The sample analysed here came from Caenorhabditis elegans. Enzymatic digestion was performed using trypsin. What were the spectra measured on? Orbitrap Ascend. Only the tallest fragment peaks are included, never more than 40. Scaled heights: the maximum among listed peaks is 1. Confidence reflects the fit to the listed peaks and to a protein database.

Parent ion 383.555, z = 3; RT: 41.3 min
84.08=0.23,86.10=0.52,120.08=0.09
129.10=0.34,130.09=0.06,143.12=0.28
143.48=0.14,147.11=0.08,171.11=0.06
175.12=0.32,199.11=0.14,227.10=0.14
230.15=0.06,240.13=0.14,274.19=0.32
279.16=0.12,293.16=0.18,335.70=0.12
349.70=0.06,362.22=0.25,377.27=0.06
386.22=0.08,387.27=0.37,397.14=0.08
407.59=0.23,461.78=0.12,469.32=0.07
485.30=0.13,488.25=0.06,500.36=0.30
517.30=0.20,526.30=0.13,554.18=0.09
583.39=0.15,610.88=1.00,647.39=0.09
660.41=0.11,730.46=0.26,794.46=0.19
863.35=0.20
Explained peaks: 175.12 is y1, 274.19 is y2, 387.27 is y3, 500.36 is y4, 647.39 is y5, 794.46 is y6, 461.78 is y7++, 526.30 is y8++, 227.10 is b2, 583.39 is y5-CH4SO, 730.46 is y6-CH4SO, 517.30 is y8-H2O++, 199.11 is a2, 362.22 is prec-CH4SO+++, 84.08 is imm(K-NH3), 86.10 is imm(L/I), 120.08 is imm(F)
Candidates: {"PEKFM(+15.99)LLVR": 0.99}
Modifications: oxidation on M5
Molecular formula: C53H89N13O13S
Intensity explained: 51%
Bonds covered: 8 of 8
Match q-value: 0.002
From protein: Zinc finger protein sdc-3 (sdc-3, P34706)
Residues: 1831-1839
Organism: Caenorhabditis elegans
Precursor neutral mass: 1147.643 Da
Termini: one end was not made by the enzyme